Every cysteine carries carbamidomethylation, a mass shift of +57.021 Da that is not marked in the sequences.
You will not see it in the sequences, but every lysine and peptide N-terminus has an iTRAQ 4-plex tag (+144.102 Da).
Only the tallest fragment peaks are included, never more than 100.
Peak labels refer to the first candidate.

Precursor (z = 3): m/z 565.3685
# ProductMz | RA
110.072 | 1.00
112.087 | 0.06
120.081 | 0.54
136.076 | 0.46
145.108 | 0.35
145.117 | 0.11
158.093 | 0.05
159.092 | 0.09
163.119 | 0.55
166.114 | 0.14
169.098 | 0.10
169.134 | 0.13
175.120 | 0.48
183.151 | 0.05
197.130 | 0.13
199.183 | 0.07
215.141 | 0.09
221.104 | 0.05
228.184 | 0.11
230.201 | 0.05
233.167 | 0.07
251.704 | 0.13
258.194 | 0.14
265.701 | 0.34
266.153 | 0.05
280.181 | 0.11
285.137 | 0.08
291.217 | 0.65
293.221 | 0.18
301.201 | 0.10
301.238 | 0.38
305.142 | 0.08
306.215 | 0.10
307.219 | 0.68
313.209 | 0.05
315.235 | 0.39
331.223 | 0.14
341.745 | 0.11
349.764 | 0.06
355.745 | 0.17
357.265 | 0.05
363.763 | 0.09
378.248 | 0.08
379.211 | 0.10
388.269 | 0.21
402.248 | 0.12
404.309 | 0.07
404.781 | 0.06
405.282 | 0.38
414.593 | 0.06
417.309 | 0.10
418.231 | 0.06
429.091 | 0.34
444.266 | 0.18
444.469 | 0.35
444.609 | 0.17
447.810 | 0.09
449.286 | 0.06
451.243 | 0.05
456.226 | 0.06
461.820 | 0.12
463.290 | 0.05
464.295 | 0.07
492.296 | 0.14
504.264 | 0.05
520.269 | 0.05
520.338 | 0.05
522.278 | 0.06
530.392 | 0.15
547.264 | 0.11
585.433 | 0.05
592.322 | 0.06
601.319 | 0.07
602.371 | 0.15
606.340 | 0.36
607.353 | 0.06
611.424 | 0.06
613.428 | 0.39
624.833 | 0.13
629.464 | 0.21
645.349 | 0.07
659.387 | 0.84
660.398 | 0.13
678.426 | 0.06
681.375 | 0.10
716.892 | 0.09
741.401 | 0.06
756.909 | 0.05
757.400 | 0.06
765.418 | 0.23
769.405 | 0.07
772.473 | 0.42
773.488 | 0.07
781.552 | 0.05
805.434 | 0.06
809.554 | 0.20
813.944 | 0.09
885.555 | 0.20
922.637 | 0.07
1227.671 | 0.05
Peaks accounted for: 175.12 is y1+; 402.25 is y3+; 602.37 is y5+; 659.39 is y6+; 772.47 is y7+; 885.56 is y8+; 417.31 is b1+; 613.43 is b3+; 307.22 is b3++; 355.75 is b4++; 809.55 is b5+; 405.28 is b5++; 922.64 is b6+; 461.82 is b6++; 158.09 is y1-NH3+; 585.43 is a3+; 112.09 is imm. R-NH3
Candidate: KPVPVLLGSLLNR, near certain, 99%
Formula: C73[13C]6H140N20[15N]2O18
Monoisotopic mass: 1693.0858 Da
Precursor error: -1.3 ppm
Bond coverage: 9 of 12
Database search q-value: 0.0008
Protein: NACHT, LRR and PYD domains-containing protein 2 (NLRP2, Q9NX02)
Precursor neutral mass: 1693.084 Da

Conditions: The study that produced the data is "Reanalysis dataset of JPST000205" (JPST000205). Species: Homo sapiens. Experimental condition: strain: HCT116; material: cells; health: colorectal cancer; itraq mix: metastatic clone (116, 117) vs non-metastatic parent clone (114, 115). Proteins were digested with trypsin. Note that the instrument was LTQ Orbitrap Velos.